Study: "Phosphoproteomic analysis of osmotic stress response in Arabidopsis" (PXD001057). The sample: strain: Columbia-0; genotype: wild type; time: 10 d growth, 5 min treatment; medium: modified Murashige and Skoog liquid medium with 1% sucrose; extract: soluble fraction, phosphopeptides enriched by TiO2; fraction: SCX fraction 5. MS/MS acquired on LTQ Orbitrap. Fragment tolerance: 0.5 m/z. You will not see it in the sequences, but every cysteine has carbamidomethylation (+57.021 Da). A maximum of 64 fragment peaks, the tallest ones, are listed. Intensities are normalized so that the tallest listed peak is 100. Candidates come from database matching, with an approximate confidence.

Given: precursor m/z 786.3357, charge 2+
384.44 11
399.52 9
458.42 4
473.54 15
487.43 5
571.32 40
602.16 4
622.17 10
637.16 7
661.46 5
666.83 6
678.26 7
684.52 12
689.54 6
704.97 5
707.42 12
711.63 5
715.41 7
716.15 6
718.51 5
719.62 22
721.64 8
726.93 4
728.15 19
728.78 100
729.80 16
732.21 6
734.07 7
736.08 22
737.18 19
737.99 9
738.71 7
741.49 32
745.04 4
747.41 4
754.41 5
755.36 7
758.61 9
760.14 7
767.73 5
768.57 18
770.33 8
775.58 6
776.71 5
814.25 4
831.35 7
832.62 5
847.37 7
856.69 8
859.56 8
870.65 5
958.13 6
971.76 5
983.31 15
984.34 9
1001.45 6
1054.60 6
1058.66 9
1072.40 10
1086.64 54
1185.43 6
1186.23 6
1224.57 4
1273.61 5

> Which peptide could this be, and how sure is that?
#1 LADSVDDDGLATS(ph)GR - 0.85
#2 LADSVDDDGLAT(ph)SGR - 0.15
Positional isomers that this scan does not fully resolve.

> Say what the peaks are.
y3 (399.52); a5 (458.42); y5-H3PO4 (473.54); y5 (571.32); y6 (684.52); y7 (741.49); y8-H3PO4 (758.61); b8 (831.35); b9-H2O (870.65); b11-H2O (1054.60); b11 (1072.40); y10 (1086.64)

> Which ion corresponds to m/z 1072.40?
m/z 1072.40 is due to b11, that is, the first 11 residues (LADSVDDDGLA), charge 1+.

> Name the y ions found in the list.
y3, y5, y6, y7 and y10.

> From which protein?
E3 ubiquitin-protein ligase UPL3 (UPL3, Q6WWW4), residues 1129 to 1143.

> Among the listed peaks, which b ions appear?
b8 and b11.